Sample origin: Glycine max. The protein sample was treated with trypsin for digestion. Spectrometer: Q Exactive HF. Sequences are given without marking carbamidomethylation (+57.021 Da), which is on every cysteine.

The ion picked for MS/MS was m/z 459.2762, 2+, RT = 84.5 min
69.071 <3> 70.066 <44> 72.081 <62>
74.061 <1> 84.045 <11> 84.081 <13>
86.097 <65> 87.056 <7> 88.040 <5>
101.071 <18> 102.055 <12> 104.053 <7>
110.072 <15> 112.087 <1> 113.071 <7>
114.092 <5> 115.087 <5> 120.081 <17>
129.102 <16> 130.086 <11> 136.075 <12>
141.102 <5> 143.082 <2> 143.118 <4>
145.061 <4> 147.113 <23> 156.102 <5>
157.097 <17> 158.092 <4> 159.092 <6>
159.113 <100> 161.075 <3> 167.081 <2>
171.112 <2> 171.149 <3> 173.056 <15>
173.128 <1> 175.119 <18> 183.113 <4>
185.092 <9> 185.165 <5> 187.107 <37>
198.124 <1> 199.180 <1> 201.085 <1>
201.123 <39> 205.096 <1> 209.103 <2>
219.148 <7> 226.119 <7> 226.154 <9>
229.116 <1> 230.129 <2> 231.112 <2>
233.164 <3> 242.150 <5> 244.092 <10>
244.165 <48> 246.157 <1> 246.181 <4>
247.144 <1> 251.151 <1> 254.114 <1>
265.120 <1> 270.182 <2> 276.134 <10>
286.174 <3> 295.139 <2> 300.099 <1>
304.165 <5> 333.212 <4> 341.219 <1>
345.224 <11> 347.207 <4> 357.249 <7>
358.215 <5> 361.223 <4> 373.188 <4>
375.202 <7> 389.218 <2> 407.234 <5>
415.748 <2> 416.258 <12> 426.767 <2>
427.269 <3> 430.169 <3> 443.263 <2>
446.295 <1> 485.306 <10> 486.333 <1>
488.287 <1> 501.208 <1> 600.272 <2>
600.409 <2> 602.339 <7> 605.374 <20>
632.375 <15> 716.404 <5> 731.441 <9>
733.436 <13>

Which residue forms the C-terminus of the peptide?
That is lysine (K).

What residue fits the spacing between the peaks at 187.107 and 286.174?
gap=99.067; residue=valine (V); residue mass=99.068

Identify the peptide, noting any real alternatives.
SVVFGALPK, 99%

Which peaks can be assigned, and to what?
| m/z | ion |
|---|---|
| 147.11 | y1+ |
| 244.17 | y2+ |
| 357.25 | y3+ |
| 485.31 | y5+ |
| 632.38 | y6+ |
| 731.44 | y7+ |
| 187.11 | b2+ |
| 286.17 | b3+ |
| 129.10 | y1-H2O+ |
| 130.09 | y1-NH3+ |
| 226.15 | y2-H2O+ |
| 159.11 | a2+ |
| 205.10 | internal-FG |
| 219.15 | internal-VF-CO |
| 242.15 | internal-GAL |
| 247.14 | internal-VF |
| 276.13 | internal-FGA |
| 304.17 | internal-VFG |
| 375.20 | internal-VFGA |
| 389.22 | internal-FGAL |
| 70.07 | imm P |
| 72.08 | imm V |
| 84.08 | imm K-NH3 |
| 86.10 | imm L/I |
| 120.08 | imm F |

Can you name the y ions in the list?
y1, y2, y3, y5, y6 and y7.

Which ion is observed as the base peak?
m/z: 159.113 | Ion: a2+ | Description: the first 2 residues (SV), charge 1+, minus CO

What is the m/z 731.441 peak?
m/z 731.441 is identified as y7+, representing the last 7 residues (VFGALPK), charge 1+.

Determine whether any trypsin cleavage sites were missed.
Zero.